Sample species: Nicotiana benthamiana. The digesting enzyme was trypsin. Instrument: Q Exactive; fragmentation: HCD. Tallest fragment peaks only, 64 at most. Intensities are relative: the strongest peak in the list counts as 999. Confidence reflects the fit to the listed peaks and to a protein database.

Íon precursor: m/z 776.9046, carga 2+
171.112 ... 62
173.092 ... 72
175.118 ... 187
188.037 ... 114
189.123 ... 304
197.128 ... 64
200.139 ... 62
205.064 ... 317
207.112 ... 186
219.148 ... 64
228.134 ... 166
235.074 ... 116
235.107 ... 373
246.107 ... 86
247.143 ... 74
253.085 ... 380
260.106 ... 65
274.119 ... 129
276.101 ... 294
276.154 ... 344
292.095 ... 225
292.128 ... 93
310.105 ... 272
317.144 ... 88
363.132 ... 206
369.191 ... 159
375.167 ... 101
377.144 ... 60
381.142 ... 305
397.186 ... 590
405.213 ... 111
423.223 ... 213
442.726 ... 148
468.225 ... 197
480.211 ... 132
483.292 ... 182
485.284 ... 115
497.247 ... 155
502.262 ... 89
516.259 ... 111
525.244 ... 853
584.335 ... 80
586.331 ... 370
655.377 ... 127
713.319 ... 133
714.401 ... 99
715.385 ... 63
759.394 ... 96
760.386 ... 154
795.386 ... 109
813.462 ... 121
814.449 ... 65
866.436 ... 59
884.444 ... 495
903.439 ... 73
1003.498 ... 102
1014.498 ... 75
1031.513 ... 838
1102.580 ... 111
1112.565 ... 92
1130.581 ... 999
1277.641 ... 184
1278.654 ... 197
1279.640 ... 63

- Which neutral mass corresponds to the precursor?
  Subtract 1.00728 from the m/z and multiply the result by 2: 1551.795 Da.

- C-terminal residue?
  That is leucine or isoleucine (L/I).

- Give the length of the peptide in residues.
  15 residues long.

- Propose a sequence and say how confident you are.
  KPSAVTANDFVFSGL
Match probability: 0.99

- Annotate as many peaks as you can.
  189.123 -> y2, 276.154 -> y3, 423.223 -> y4, 483.292 -> b5, 584.335 -> b6, 655.377 -> b7, 884.444 -> b9, 442.726 -> b9²⁺, 1031.513 -> b10, 516.259 -> b10²⁺, 1130.581 -> b11, 1277.641 -> b12, 171.112 -> y2-H2O, 405.213 -> y4-H2O, 866.436 -> b9-H2O, 1112.565 -> b11-H2O, 1102.580 -> a11, 274.119 -> internal FSG-H2O, 292.128 -> internal FSG, 377.144 -> internal NDF, 1278.654 -> b12 iso1

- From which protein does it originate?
  Germin-like protein (LOC104233238, A0A1U7WYB1, Nicotiana sylvestris), residues 41 to 55; the same sequence is also encoded elsewhere (other genes: 1).

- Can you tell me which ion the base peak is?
  The signal at m/z 1130.581 is annotated b11: the first 11 residues (KPSAVTANDFV), charge 1+.